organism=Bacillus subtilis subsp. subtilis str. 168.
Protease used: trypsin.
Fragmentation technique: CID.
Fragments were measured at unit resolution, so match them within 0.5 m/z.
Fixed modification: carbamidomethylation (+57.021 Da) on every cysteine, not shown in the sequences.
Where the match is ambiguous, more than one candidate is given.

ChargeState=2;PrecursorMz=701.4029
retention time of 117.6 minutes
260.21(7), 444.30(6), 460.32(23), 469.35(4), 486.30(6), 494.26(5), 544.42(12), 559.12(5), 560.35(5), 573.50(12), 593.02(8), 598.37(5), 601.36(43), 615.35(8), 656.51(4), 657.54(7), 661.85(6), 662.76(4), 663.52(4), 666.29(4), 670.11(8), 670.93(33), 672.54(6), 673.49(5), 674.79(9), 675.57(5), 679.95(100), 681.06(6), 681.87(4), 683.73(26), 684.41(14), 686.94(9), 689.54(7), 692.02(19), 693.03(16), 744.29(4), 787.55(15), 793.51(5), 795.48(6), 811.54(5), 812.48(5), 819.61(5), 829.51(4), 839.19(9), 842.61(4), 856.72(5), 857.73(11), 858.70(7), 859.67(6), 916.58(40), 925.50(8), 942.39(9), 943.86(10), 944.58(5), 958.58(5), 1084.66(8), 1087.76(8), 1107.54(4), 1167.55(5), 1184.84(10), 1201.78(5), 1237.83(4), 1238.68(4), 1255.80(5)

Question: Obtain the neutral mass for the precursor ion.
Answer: 1400.791 Da. Working: subtract the proton mass 1.00728 from the m/z, then multiply by 2.

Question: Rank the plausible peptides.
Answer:
* SLNK[Carbamyl]EDVLSILK 0.90

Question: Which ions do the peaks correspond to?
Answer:
* 601.36 = y10^2
* 916.58 = y8
* 460.32 = y4
* 787.55 = y7
* 573.50 = y5
* 544.42 = y9^2
* 942.39 = b8
* 925.50 = b8-17
* 1087.76 = y9
* 615.35 = b5
* 260.21 = y2
* 486.30 = b4
* 672.54 = y6
* 598.37 = b5-17
* 1255.80 = b11
* 812.48 = b7-17
* 1201.78 = y10
* 811.54 = b7-18
* 469.35 = b4-17
* 1237.83 = b11-18
* 829.51 = b7

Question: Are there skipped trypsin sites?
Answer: No missed sites.

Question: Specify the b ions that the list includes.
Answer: b4, b5, b7, b8 and b11.

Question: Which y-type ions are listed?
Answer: y2, y4, y5, y6, y7, y8, y9 and y10.